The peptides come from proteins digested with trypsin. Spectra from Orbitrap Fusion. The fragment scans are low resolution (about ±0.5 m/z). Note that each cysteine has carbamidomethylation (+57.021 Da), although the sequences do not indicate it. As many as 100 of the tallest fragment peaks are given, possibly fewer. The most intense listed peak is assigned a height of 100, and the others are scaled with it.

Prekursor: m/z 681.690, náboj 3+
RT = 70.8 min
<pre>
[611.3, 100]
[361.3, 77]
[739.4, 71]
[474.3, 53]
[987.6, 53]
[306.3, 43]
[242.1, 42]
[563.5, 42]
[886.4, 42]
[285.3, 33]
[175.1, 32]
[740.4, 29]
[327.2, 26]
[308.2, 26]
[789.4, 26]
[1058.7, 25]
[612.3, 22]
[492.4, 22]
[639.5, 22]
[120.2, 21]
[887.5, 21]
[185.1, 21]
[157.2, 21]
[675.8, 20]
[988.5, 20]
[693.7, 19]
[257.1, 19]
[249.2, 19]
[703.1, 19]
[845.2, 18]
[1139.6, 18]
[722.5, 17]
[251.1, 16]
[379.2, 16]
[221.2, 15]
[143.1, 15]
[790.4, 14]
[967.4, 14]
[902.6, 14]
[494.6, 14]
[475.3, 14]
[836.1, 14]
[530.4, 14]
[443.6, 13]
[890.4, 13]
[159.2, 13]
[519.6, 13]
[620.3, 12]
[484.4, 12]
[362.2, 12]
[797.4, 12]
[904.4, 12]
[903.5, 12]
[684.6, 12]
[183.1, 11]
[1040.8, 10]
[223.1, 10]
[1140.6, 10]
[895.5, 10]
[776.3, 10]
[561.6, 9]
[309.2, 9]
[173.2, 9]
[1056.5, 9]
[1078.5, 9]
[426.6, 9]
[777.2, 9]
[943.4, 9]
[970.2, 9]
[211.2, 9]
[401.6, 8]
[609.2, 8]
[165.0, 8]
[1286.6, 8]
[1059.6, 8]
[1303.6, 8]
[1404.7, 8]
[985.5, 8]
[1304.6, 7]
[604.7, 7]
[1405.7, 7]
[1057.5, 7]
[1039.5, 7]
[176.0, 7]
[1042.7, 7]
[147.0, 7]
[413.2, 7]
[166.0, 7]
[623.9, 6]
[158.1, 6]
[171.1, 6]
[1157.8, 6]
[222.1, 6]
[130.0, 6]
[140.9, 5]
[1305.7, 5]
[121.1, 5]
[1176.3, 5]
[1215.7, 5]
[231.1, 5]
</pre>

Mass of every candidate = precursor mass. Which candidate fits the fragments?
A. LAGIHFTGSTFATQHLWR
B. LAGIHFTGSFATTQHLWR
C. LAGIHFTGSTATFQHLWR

Choice C, LAGIHFTGSTATFQHLWR.

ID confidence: 99%
Peak identities: 175.1: y1+ +R; 361.3: y2+ +W; 474.3: y3+ +L; 611.3: y4+ +H; 306.3: y4++; 739.4: y5+ +Q; 886.4: y6+ +F; 987.6: y7+ +T; 1058.7: y8+ +A; 623.9: y10++ +ST; 1303.6: y11+ +G; 1404.7: y12+ +T; 703.1: y12++; 845.2: y14++ +HF; 563.5: y14+++; 185.1: b2+ +LA; 242.1: b3+ +G; 492.4: b5+ +IH; 639.5: b6+ +F; 797.4: b8+ +TG; 985.5: b10+ +ST; 1056.5: b11+ +A; 484.4: b10-H2O++; 327.2: a4+; 722.5: b7-H2O+ or y5-NH3+; 776.3: y13++ or b15-H2O++; 675.8: precursor-H2O+++; 120.2: imm F; 159.2: imm W; 362.2: y2+ iso1; 475.3: y3+ iso1; 612.3: y4+ iso1; 887.5: y6+ iso1; 988.5: y7+ iso1; 1057.5: b11+ iso1; 1059.6: y8+ iso1; 1405.7: y12+ iso1